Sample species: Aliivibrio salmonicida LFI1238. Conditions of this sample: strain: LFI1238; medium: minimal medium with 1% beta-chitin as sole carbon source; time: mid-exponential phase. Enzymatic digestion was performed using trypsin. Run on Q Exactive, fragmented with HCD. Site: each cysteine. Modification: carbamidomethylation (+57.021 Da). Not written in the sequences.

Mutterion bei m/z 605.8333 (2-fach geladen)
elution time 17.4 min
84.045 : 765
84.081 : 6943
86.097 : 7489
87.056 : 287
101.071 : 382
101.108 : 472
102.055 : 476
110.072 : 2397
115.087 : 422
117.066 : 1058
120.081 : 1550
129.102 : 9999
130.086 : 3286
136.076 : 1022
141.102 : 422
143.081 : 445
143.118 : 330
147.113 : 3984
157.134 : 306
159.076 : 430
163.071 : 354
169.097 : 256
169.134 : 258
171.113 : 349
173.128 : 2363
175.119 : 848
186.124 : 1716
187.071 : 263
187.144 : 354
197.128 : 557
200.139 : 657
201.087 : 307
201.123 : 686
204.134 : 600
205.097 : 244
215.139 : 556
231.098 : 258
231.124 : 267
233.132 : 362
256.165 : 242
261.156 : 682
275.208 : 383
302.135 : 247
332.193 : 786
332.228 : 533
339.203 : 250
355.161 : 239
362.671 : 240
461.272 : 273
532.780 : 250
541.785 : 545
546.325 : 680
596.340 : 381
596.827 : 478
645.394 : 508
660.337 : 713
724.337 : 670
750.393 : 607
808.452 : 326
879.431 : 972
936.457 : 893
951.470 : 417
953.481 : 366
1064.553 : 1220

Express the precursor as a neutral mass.
It is 1209.652 Da, since (m/z − 1.00728) × 2 gives that value.

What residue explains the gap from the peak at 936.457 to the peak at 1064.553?
Here the gap is 128.096, a match for lysine (K) with its residue mass of 128.095.

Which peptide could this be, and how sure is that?
IGFRFEEGKK (almost certain)

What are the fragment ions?
m/z 147.113: y1 +K
m/z 275.208: y2 +K
m/z 332.228: y3 +G
m/z 461.272: y4 +E
m/z 171.113: b2 +IG
m/z 750.393: b6
m/z 879.431: b7 +E
m/z 936.457: b8 +G
m/z 1064.553: b9 +K
m/z 532.780: b9++
m/z 129.102: y1-H2O
m/z 130.086: y1-NH3
m/z 143.118: a2
m/z 596.827: prec-H2O++
m/z 84.045: imm(E-H2O)
m/z 84.081: imm(K-NH3)
m/z 86.097: imm(L/I)
m/z 101.108: imm(K)
m/z 102.055: imm(E)
m/z 120.081: imm(F)

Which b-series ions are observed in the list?
b2, b6, b7, b8 and b9.

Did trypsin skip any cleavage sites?
2, located after R4 and K9.

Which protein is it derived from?
Large ribosomal subunit protein uL24 (rplX, B6EPT6), residues 83 to 92.

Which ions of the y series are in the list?
y1, y2, y3 and y4.